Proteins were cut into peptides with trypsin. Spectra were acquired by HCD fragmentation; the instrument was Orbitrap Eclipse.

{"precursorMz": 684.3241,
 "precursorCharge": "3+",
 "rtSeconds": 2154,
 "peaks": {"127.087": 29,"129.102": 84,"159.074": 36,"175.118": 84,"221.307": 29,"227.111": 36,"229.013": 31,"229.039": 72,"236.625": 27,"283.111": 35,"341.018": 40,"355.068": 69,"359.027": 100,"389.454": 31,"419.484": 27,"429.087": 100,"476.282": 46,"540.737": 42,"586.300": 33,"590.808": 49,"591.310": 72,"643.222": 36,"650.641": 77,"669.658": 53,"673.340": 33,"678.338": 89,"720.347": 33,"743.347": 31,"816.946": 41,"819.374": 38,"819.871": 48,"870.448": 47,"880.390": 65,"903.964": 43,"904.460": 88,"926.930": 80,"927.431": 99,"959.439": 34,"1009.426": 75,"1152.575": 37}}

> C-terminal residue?
R = arginine.

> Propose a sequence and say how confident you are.
TPSKEEIEKEC(+57.02)EDTSLR
Confidence: 99%
Alternative assignments: -

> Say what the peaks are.
927.431 -> y15++ iso1; 175.118 -> y1+; 926.930 -> y15++; 650.641 -> y16+++; 1009.426 -> y8+; 591.310 -> y5+; 880.390 -> y7+; 819.871 -> y13++ iso1; 476.282 -> y4+; 819.374 -> y13++; 720.347 -> y6+; 586.300 -> b10++